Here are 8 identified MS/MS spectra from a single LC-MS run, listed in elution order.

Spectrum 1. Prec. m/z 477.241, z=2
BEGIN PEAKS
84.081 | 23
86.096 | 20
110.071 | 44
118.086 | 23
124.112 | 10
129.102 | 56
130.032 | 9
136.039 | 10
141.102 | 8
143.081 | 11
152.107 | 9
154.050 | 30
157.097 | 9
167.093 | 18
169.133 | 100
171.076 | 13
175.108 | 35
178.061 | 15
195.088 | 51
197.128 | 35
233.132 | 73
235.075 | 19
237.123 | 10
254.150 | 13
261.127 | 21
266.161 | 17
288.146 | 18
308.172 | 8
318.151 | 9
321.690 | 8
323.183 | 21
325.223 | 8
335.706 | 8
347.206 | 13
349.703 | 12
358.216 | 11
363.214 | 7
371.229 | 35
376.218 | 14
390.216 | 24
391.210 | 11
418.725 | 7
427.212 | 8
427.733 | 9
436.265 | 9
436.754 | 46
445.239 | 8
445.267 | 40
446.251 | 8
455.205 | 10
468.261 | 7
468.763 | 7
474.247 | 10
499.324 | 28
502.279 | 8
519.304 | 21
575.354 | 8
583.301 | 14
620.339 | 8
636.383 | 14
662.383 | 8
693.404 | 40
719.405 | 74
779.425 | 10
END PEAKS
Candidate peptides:
- SM(ox)GSTTVRV (90%)
Monoisotopic mass: 952.4648 Da; Intensity explained: 13%; Backbone bonds with an ion: 4 of 8; Source protein: Receptor-type tyrosine-protein phosphatase F (PTPRF, P10586); Residues: 617-625
Assignments:
* 719.405 = y7
* 118.086 = y1
* 323.183 = y6-17(2+)
* 235.075 = b2
* 171.076 = b2-64
* 445.239 = precursor-64(2+)
* 575.354 = y5
* 662.383 = y6
Probably co-isolated: M(ox)LGHKPVGV [z=2] - y2 175.108, b2 261.127, b3 318.151, y4 371.229, b4 455.205, y5 499.324, b5 583.301, y6 636.383, y7 693.404, b7 779.425

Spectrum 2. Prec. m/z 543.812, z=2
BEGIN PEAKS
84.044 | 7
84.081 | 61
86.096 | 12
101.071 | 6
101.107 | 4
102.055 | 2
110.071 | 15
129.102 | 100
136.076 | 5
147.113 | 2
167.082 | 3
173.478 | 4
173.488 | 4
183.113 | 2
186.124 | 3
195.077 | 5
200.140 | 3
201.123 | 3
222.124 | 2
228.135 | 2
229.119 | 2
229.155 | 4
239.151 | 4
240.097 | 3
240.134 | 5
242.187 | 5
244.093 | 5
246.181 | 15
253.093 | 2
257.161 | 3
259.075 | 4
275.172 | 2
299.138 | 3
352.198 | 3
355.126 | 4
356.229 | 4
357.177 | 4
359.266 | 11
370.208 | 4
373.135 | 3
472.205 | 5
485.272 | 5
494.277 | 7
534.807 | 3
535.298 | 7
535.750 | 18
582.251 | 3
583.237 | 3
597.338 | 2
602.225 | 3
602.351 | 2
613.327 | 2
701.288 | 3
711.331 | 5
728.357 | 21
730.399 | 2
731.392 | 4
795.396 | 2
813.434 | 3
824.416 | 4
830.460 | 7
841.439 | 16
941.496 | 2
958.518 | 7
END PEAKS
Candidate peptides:
- KQVEQDIKV (99%)
Monoisotopic mass: 1085.6081 Da; Intensity explained: 51%; Backbone bonds with an ion: 7 of 8; Source protein: Transcription intermediary factor 1-alpha (TRIM24, O15164); Residues: 303-311
Assignments:
* 84.081 = immonium K-17
* 728.357 = b6
* 841.439 = b7
* 246.181 = y2
* 86.096 = immonium L/I
* 359.266 = y3
* 958.518 = y8
* 535.298 = precursor-17(2+)
* 830.460 = y7
* 84.044 = immonium E-18
* 101.071 = immonium Q
* 240.134 = b2-17
* 472.205 = int(VEQD)
* 711.331 = b6-17
* 485.272 = b4
* 239.151 = b2-18
* 731.392 = y6
* 357.177 = int(QVE)
* 229.155 = y2-17
* 356.229 = b3
* 355.126 = int(EQD-18)
* 824.416 = b7-17
* 101.107 = a1
* 257.161 = b2
* 534.807 = precursor-18(2+)
* 373.135 = int(EQD)
* 813.434 = y7-17
* 102.055 = immonium E
* 602.351 = y5
* 941.496 = y8-17
* 613.327 = b5

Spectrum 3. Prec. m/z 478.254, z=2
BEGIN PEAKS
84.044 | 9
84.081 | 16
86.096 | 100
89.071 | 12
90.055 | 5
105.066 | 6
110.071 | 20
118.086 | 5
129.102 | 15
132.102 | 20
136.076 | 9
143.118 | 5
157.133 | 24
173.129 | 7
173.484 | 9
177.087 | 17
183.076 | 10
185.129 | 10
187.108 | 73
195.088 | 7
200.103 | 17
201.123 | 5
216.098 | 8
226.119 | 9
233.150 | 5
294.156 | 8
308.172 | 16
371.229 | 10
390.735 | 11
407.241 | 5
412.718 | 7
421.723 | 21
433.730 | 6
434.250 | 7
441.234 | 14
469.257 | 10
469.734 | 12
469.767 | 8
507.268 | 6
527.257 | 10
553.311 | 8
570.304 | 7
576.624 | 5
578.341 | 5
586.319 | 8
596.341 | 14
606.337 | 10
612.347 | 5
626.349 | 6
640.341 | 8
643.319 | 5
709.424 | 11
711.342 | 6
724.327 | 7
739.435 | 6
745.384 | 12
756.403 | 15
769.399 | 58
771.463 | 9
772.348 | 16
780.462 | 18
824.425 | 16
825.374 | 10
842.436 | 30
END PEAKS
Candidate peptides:
- AQIGHVYPA (99%)
Monoisotopic mass: 954.4923 Da; Intensity explained: 44%; Backbone bonds with an ion: 6 of 8; Source protein: Low-density lipoprotein receptor-related protein 8 (LRP8, Q14114); Residues: 884-892
Assignments:
* 86.096 = immonium L/I
* 187.108 = y2
* 769.399 = b7
* 110.071 = immonium H
* 200.103 = b2
* 308.172 = int(IGH)
* 756.403 = y7
* 183.076 = b2-17
* 606.337 = b6
* 136.076 = immonium Y
* 84.044 = immonium Q-17
* 294.156 = int(GHV)
* 195.088 = int(GH)
* 433.730 = b8(2+)
* 507.268 = b5
* 578.341 = a6
* 90.055 = y1
* 407.241 = int(IGHV)
* 643.319 = y6

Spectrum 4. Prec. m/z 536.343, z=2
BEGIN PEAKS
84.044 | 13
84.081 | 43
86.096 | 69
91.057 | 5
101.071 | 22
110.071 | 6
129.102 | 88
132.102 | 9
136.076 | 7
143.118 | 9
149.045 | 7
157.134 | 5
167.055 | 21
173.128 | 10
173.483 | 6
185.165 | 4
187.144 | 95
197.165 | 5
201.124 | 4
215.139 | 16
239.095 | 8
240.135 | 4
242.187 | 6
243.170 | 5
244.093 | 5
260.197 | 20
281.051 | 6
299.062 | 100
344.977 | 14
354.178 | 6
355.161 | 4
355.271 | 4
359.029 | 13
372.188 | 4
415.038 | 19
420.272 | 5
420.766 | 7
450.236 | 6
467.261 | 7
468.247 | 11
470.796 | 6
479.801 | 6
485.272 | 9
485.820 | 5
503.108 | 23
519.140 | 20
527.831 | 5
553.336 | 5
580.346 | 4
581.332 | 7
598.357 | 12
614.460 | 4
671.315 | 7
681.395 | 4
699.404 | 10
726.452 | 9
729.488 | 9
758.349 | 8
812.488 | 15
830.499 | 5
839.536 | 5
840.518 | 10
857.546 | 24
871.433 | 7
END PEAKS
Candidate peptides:
- TLQDKLLKL (99%)
Monoisotopic mass: 1070.6699 Da; Intensity explained: 46%; Backbone bonds with an ion: 7 of 8; Source protein: SCAN domain-containing protein 3 (SCAND3, Q6R2W3); Residues: 1222-1230
Assignments:
* 187.144 = a2
* 86.096 = immonium L/I
* 84.081 = immonium K-17
* 857.546 = y7
* 101.071 = immonium Q
* 260.197 = y2
* 215.139 = b2
* 812.488 = b7
* 84.044 = immonium Q-17
* 699.404 = b6
* 840.518 = y7-17
* 729.488 = y6
* 485.272 = int(LQDK)
* 132.102 = y1
* 420.766 = y7-17(2+)
* 470.796 = b8(2+)
* 242.187 = y2-18
* 243.170 = y2-17
* 527.831 = precursor-17(2+)
* 839.536 = y7-18
* 485.820 = y8(2+)
* 420.272 = y7-18(2+)
* 681.395 = b6-18
* 355.271 = y3-18
* 372.188 = int(QDK)
* 614.460 = y5

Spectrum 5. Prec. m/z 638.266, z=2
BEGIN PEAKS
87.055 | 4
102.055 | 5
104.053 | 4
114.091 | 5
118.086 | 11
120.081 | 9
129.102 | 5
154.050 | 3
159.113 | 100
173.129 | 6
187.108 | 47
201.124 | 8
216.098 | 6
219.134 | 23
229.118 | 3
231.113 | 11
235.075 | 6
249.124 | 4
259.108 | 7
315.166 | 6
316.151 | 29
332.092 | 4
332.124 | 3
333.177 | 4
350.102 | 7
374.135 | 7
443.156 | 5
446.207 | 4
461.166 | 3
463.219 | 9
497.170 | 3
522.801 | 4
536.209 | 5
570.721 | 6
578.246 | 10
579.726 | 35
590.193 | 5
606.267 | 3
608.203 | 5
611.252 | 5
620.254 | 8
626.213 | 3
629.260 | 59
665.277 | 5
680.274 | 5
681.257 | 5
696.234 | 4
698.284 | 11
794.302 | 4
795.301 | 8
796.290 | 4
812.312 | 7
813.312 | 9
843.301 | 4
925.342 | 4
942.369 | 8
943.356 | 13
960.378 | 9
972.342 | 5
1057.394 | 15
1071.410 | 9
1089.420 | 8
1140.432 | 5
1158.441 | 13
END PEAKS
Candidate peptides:
- SVEFDSM(ox)MNTV (99%)
Monoisotopic mass: 1274.5159 Da; Intensity explained: 78%; Backbone bonds with an ion: 9 of 10; Source protein: Signal transducer and activator of transcription 1-alpha/beta (STAT1, P42224); Residues: 740-750
Assignments:
* 159.113 = a2
* 629.260 = precursor-18(2+)
* 187.108 = b2
* 316.151 = b3
* 219.134 = y2
* 1057.394 = b9
* 1158.441 = b10
* 943.356 = b8
* 118.086 = y1
* 698.284 = y6
* 578.246 = b5
* 960.378 = y8
* 120.081 = immonium F
* 1071.410 = y9-18
* 813.312 = y7
* 463.219 = b4
* 795.301 = y7-18
* 201.124 = y2-18
* 1089.420 = y9
* 942.369 = y8-18
* 812.312 = b7
* 350.102 = int(DSM(ox))
* 315.166 = y3-18
* 216.098 = int(NT)
* 235.075 = int(SM(ox))
* 1140.432 = b10-18
* 611.252 = y5
* 665.277 = b6
* 102.055 = immonium E
* 680.274 = y6-18
* 681.257 = y6-17
* 333.177 = y3
* 796.290 = y7-17
* 332.092 = int(DSM(ox)-18)
* 794.302 = b7-18
* 104.053 = immonium M
* 446.207 = y4-18
* 87.055 = immonium N
* 925.342 = b8-18
* 229.118 = int(VE)
* 606.267 = precursor-64(2+)
* 497.170 = int(FDSM(ox))

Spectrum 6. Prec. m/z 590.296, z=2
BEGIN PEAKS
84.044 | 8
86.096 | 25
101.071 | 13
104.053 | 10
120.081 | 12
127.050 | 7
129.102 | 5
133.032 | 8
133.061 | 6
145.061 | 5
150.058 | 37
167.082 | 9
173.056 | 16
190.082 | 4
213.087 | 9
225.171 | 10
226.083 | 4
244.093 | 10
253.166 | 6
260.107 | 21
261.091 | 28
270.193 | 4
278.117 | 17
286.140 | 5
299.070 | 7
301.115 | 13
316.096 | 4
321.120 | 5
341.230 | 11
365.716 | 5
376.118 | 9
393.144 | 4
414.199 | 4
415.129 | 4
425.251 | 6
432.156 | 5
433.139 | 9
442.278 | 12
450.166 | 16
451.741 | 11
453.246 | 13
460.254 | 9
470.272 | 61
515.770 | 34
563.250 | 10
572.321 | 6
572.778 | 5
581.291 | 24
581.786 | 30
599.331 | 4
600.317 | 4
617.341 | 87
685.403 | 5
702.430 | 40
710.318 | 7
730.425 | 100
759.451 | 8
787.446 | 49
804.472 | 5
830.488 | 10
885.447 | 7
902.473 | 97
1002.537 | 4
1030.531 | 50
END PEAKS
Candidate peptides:
- RLAEFLGDQM (99%)
Monoisotopic mass: 1178.5754 Da; Intensity explained: 88%; Backbone bonds with an ion: 8 of 9; Source protein: DNA polymerase epsilon catalytic subunit A (POLE, Q07864); Residues: 1059-1068
Assignments:
* 730.425 = b6
* 902.473 = b8
* 617.341 = b5
* 470.272 = b4
* 1030.531 = b9
* 787.446 = b7
* 702.430 = a6
* 150.058 = y1
* 515.770 = b9(2+)
* 581.786 = precursor-17(2+)
* 261.091 = y2-17
* 86.096 = immonium L/I
* 581.291 = precursor-18(2+)
* 260.107 = y2-18
* 278.117 = y2
* 173.056 = int(GD)
* 450.166 = y4
* 301.115 = int(GDQ)
* 453.246 = b4-17
* 101.071 = immonium Q
* 120.081 = immonium F
* 442.278 = a4
* 451.741 = b8(2+)
* 341.230 = b3
* 104.053 = immonium M
* 563.250 = y5
* 244.093 = int(DQ)
* 376.118 = y3-17
* 433.139 = y4-17
* 84.044 = immonium E-18
* 759.451 = a7
* 710.318 = y6
* 885.447 = b8-17
* 253.166 = b2-17
* 286.140 = int(LGD)
* 145.061 = int(GD-28)
* 432.156 = y4-18
* 365.716 = b6(2+)
* 270.193 = b2
* 393.144 = y3
* 414.199 = int(LGDQ)
* 599.331 = b5-18
* 1002.537 = a9
* 600.317 = b5-17

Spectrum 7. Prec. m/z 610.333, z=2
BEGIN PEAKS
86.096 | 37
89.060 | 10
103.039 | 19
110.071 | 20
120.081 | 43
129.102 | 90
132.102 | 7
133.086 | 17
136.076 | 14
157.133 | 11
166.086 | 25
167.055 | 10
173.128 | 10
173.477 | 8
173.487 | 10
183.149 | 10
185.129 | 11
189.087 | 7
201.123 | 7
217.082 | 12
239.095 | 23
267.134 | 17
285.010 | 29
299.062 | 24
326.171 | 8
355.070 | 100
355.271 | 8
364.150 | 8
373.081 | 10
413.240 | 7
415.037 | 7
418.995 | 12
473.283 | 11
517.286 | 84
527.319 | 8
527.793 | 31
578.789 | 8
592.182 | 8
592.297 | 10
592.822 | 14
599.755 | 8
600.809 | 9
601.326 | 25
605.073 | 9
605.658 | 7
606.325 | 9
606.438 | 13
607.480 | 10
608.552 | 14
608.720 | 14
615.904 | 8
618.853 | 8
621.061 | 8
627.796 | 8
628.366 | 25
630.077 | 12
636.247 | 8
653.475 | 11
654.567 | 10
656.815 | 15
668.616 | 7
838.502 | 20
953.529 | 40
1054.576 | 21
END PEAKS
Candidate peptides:
- KLIGDTPIDTF (99%)
Monoisotopic mass: 1218.6496 Da; Intensity explained: 29%; Backbone bonds with an ion: 6 of 10
Assignments:
* 120.081 = immonium F
* 953.529 = b9
* 86.096 = immonium L/I
* 527.793 = b10(2+)
* 166.086 = y1
* 601.326 = precursor-18(2+)
* 628.366 = b6
* 1054.576 = b10
* 838.502 = b8
* 267.134 = y2
* 592.297 = y5
* 355.271 = b3
* 527.319 = b5
* 364.150 = y3-18
* 326.171 = int(PID)

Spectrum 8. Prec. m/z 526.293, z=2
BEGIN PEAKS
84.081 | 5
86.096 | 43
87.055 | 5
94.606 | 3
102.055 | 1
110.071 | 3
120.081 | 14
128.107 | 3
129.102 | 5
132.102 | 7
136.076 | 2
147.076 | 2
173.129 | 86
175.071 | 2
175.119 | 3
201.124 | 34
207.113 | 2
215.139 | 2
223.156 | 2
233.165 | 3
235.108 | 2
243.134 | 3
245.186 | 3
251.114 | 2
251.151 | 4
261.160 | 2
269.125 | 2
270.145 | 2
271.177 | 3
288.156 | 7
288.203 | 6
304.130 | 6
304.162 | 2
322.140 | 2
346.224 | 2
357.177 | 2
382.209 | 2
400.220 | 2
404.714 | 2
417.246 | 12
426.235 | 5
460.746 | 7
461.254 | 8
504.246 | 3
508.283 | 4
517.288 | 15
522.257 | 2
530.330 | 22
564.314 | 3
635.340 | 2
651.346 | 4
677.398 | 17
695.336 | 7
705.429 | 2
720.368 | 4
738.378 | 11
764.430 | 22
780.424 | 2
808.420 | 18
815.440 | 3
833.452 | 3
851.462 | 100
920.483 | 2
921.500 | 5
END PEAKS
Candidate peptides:
- SLSSFLERL (99%)
Monoisotopic mass: 1050.5710 Da; Intensity explained: 79%; Backbone bonds with an ion: 7 of 8; Source protein: Sorting nexin-25 (SNX25, Q9H3E2); Residues: 641-649
Assignments:
* 851.462 = y7
* 173.129 = a2
* 86.096 = immonium L/I
* 201.124 = b2
* 764.430 = y6
* 530.330 = y4
* 677.398 = y5
* 517.288 = precursor-18(2+)
* 120.081 = immonium F
* 417.246 = y3
* 460.746 = b8(2+)
* 288.156 = b3
* 132.102 = y1
* 304.130 = int(SSF-18)
* 288.203 = y2
* 426.235 = y7(2+)
* 833.452 = y7-18
* 243.134 = int(LE)
* 233.165 = int(FL-28)
* 504.246 = b5-18
* 271.177 = y2-17
* 270.145 = b3-18
* 357.177 = b4-18
* 322.140 = int(SSF)
* 207.113 = int(SF-28)
* 920.483 = b8
* 147.076 = int(SS-28)
* 522.257 = b5
* 175.071 = int(SS)
* 400.220 = y3-17
* 235.108 = int(SF)
* 215.139 = int(LE-28)
* 261.160 = int(FL)
* 635.340 = b6
* 102.055 = immonium E

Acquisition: The sample material stems from Homo sapiens. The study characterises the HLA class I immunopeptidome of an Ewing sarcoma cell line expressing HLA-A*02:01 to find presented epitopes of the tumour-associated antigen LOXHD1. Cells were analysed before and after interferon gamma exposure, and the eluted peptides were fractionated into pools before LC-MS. Digestion enzyme: none used. These are HCD spectra acquired on Orbitrap Fusion.